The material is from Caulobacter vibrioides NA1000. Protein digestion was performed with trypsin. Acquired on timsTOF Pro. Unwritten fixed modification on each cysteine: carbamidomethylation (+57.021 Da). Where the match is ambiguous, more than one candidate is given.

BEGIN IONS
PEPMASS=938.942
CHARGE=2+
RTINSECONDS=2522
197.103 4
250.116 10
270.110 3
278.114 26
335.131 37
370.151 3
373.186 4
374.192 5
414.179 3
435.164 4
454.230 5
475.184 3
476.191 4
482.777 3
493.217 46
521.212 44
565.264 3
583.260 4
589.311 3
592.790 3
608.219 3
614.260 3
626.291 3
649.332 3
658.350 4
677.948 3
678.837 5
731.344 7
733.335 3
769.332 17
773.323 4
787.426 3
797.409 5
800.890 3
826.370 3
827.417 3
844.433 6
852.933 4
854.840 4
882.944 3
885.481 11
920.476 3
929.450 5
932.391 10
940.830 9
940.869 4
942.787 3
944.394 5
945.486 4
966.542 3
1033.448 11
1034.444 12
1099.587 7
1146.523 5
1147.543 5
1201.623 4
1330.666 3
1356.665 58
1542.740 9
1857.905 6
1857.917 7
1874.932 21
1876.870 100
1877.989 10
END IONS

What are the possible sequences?
NYGWPLITYGEEYSGK
Confidence in the match: 0.99

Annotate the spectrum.
454.230 y4, 769.332 y7, 932.391 y8, 1033.448 y9, 1146.523 y10, 1356.665 y12, 678.837 y12++, 1542.740 y13, 278.114 b2, 335.131 b3, 521.212 b4, 731.344 b6, 844.433 b7, 945.486 b8, 565.264 y5-H2O, 827.417 b7-NH3, 1147.543 b10-H2O, 250.116 a2, 493.217 a4, 1876.870 precursor, 1034.444 y9 M+1

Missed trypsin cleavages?
Missed sites: 0.

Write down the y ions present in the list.
y4, y7, y8, y9, y10, y12 and y13.

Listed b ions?
b2, b3, b4, b6, b7 and b8.

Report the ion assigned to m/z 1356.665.
At m/z 1356.665 the ion is y12, which denotes the last 12 residues (PLITYGEEYSGK), charge 1+.